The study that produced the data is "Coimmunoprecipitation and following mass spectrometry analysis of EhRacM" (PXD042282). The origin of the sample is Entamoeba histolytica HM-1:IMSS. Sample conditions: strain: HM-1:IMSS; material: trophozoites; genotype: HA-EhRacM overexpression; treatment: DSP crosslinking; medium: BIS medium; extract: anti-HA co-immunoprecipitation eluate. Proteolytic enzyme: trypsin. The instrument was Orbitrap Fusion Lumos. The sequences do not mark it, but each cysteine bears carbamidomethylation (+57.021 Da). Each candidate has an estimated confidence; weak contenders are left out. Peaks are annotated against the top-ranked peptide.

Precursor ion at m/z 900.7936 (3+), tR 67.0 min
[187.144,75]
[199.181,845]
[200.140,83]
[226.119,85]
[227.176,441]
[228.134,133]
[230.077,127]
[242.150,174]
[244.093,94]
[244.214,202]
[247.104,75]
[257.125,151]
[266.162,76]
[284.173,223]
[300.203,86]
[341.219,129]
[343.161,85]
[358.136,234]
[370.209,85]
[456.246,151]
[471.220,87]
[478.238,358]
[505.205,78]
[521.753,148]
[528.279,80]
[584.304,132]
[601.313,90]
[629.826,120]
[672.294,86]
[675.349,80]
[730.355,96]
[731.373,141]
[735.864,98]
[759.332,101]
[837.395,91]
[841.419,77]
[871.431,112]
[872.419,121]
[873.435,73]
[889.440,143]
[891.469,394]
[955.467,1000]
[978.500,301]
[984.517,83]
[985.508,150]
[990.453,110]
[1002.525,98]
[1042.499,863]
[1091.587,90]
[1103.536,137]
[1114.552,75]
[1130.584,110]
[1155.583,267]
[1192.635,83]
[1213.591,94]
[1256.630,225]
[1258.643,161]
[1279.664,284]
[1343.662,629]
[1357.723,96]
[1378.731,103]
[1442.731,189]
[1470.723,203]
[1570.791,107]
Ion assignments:
a(2): 199.181
internal LN-CO: 200.140
internal PQ: 226.119
b(2): 227.176
internal LN: 228.134
internal ND: 230.077
internal LQ: 242.150
internal DQ: 244.093
internal QQ: 257.125
y(2)-H2O: 266.162
y(2): 284.173
b(3): 341.219
internal LND: 343.161
internal NDQ: 358.136
internal LQQ: 370.209
b(4): 456.246
internal LNDQ: 471.220
y(8)++: 478.238
internal NDQF: 505.205
y(9)++: 521.753
b(5): 584.304
y(5): 601.313
y(6): 730.355
b(6): 731.373
y(15)-NH3++: 841.419
b(8)-H2O: 871.431
b(8)-NH3: 872.419
b(8): 889.440
y(8)-CH4SO: 891.469
y(8): 955.467
y(9)-CH4SO: 978.500
b(9)-H2O: 984.517
y(18)++: 985.508
b(9): 1002.525
y(9): 1042.499
y(10)-CH4SO: 1091.587
y(20)-NH3++: 1114.552
b(10): 1130.584
y(10): 1155.583
y(11)-CH4SO: 1192.635
y(11): 1256.630
b(11): 1258.643
y(12)-CH4SO: 1279.664
y(12): 1343.662
b(12): 1357.723
y(13)-CH4SO: 1378.731
y(13): 1442.731
y(14): 1570.791
Candidates, best first:
* LLNDQFGTLQQVSTLSPQEM(ox)AVHK | secure
Error: +0.0 ppm
Intensity explained: 85%
Protein match: Glycosyltransferase, putative (EHI_085980, C4M353)
Position in protein: 13-36